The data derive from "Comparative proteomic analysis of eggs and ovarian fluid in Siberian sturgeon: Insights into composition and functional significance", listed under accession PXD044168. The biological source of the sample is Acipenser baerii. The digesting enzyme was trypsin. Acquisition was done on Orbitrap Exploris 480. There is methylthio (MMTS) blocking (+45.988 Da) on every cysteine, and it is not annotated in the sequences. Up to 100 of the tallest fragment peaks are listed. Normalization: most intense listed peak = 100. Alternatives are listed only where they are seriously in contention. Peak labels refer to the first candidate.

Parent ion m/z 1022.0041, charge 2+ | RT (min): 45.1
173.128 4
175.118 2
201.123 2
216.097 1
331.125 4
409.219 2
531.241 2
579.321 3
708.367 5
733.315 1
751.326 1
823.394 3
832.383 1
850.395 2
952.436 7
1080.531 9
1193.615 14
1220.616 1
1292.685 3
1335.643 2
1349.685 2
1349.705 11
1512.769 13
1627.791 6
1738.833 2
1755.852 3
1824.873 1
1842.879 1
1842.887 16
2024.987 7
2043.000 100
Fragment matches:
- 175.118: y1
- 409.219: y3
- 579.321: y5
- 708.367: y6
- 823.394: y7
- 952.436: y8
- 1080.531: y9
- 1193.615: y10
- 1292.685: y11
- 1349.705: y12
- 1512.769: y13
- 1627.791: y14
- 1755.852: y15
- 1842.887: y16
- 201.123: b2
- 531.241: b5
- 751.326: b7
- 850.395: b8
- 1220.616: b11
- 1335.643: b12
- 1738.833: y15-NH3
- 1824.873: y16-H2O
- 733.315: b7-H2O
- 832.383: b8-H2O
- 173.128: a2
- 2043.000: p
- 216.097: internal-SQ
- 331.125: internal-SQD
Proposed peptides:
  SISQDYGVLKEDEGIAYR (0.99)
Mods: none
Theoretical neutral mass: 2041.9956 Da
Backbone bonds with an ion: 14 of 17
Observed mass: 2041.994 Da